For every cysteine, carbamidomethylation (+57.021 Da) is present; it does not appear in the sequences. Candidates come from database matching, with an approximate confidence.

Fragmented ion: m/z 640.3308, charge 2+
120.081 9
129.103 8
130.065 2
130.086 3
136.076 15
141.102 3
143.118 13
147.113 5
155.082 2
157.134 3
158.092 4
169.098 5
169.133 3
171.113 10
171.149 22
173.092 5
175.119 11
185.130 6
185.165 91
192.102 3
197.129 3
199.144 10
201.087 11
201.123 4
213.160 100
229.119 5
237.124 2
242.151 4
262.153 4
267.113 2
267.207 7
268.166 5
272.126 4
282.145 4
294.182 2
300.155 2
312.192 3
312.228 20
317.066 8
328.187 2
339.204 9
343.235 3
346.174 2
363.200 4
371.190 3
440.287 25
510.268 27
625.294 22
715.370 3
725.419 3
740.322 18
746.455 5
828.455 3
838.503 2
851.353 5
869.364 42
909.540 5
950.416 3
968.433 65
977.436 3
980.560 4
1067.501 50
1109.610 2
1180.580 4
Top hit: VLVVEDDFTSR 0.99
Elemental formula: C56H90N14O20
Mass error: +1.1 ppm
Explained intensity: 71%
Precursor neutral mass: 1278.647 Da
Order taken from the database: none
Marked peaks: imm(F) at 120.081, y1-NH3 at 158.092, VV-CO internal at 171.149, y1 at 175.119, a2 at 185.165, VV internal at 199.144, VE-CO internal at 201.123, b2 at 213.160, VE internal at 229.119, y2 at 262.153, b3 at 312.228, VVE internal at 328.187, y3-NH3 at 346.174, y3 at 363.200, y4 at 510.268, y5 at 625.294, y6 at 740.322, y7-H2O at 851.353, y7 at 869.364, y8-H2O at 950.416, y8 at 968.433, y9 at 1067.501, y10 at 1180.580

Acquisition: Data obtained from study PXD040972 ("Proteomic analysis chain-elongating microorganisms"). The sample: organism: Clostridium kluyveri-dominated enrichment culture; material: cell pellet; medium: mineral medium. The peptides come from proteins digested with trypsin. Mass spectrometer Q Exactive, fragmentation HCD.